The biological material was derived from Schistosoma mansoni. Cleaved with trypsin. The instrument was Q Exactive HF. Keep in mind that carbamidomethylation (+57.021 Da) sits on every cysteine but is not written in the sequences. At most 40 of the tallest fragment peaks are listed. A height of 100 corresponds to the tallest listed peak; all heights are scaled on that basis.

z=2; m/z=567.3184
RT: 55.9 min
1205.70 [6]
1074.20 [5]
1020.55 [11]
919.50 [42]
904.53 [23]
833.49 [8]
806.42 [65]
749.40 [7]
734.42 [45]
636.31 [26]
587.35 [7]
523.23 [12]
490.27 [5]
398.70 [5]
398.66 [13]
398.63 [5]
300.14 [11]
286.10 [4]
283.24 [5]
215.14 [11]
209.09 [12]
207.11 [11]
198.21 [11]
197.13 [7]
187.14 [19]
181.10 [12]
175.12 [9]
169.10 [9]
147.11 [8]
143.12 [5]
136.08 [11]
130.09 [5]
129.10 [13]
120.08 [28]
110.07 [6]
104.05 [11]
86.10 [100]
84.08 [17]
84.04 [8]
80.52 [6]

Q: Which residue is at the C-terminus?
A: Arginine, written R.

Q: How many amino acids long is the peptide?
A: Length: 10 residues.

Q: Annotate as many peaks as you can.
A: 175.12 -> y1; 523.23 -> y4; 636.31 -> y5; 749.40 -> y6; 806.42 -> y7; 919.50 -> y8; 1020.55 -> y9; 215.14 -> b2; 197.13 -> b2-18; 187.14 -> a2; 86.10 -> immonium L/I

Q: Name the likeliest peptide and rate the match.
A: ITLGLLTCSR
Certainty: 0.99
Probable second peptide in the scan: MPAVFTTPLR (2+, m/z 566.81): 300.14 -> b3; 587.35 -> y5; 734.42 -> y6; 833.49 -> y7; 904.53 -> y8